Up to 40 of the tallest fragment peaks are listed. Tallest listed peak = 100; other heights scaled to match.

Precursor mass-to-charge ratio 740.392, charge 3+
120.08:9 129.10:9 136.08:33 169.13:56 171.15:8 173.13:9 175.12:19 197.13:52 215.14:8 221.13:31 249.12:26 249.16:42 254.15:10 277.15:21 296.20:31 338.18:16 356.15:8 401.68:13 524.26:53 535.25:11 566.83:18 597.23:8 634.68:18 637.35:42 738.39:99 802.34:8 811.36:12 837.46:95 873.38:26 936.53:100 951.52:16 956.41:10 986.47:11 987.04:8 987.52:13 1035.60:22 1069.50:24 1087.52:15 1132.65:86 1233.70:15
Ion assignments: 175.12 (y_1 +R), 338.18 (y_2 +Y), 524.26 (y_3 +W), 637.35 (y_4 +L), 738.39 (y_5 +T), 837.46 (y_6 +V), 936.53 (y_7 +V), 1035.60 (y_8 +V), 1132.65 (y_9 +P), 566.83 (y_9++), 1233.70 (y_10 +T), 277.15 (b_2 +IY), 802.34 (b_6), 873.38 (b_7 +A), 986.47 (b_8 +L), 1087.52 (b_9 +T), 1069.50 (b_9-H2O), 249.16 (a_2), 169.13 (PV-CO internal), 197.13 (PV internal), 215.14 (LT internal), 296.20 (PVV internal), 136.08 (imm Y)
Peptide candidates:
#1 IYSYQM[+15.9949]ALTPVVVTLWYR, 0.99
Modified residues: oxidation on M6
Explained intensity: 80%
Bond coverage: 13 of 17
Protein: Cyclin-dependent kinase 4 (CDK4, P11802)
Protein's organism: Homo sapiens

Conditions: Organism: Homo sapiens. Proteolytic enzyme: trypsin. Fragmentation | HCD.